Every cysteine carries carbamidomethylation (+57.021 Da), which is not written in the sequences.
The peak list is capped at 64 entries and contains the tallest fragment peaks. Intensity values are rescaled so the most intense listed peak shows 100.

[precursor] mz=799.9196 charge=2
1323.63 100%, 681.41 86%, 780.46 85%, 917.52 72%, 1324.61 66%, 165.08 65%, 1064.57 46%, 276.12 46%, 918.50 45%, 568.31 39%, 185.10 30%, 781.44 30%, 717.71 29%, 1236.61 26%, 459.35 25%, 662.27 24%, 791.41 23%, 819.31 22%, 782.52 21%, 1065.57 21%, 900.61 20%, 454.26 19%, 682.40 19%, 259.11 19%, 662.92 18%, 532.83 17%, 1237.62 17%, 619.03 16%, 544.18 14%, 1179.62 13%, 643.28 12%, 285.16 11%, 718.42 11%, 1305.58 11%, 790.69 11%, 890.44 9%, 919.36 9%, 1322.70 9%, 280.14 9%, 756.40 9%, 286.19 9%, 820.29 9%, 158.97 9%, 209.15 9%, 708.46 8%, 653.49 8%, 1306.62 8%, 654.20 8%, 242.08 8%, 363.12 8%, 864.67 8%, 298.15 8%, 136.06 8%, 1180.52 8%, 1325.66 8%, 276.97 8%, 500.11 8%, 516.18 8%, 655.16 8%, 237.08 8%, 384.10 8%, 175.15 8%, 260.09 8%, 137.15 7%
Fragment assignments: 185.10 y1, 298.15 y2, 454.26 y4, 568.31 y5, 681.41 y6, 780.46 y7, 917.52 y8, 459.35 y8(2+), 1064.57 y9, 532.83 y9(2+), 1179.62 y10, 1236.61 y11, 619.03 y11(2+), 1323.63 y12, 662.27 y12(2+), 276.12 b2, 363.12 b3, 819.31 b7, 516.18 b9(2+), 280.14 y2-18, 653.49 y12-18(2+), 259.11 b2-17, 654.20 a6, 790.69 precursor-18(2+), 682.40 y6 M+1, 781.44 y7 M+1, 820.29 b7 M+1, 918.50 y8 M+1, 1065.57 y9 M+1, 1180.52 y10 M+1, 1237.62 y11 M+1, 1324.61 y12 M+1
Peptide: FQSGDFHVINGVLR(+10.01)
ID confidence: 0.99
PTMs: a heavy SILAC label on R14
Calculated mass: 1597.8240 Da
Backbone bonds with an ion: 11 of 13
Protein match: Exportin-2 (CSE1L, P55060)
Protein positions: 138-151
Species: Homo sapiens
Measured neutral mass: 1597.825 Da
Order taken from the database: F1-Q2, G11-V12

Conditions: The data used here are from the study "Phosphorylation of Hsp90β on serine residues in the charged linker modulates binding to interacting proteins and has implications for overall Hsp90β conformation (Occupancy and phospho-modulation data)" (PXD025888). Taxonomy: Homo sapiens. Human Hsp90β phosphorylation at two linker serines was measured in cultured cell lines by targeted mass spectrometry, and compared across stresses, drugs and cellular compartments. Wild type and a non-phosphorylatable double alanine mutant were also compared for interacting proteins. Spectra from Orbitrap Fusion. Fragment m/z values are accurate only to about 0.5.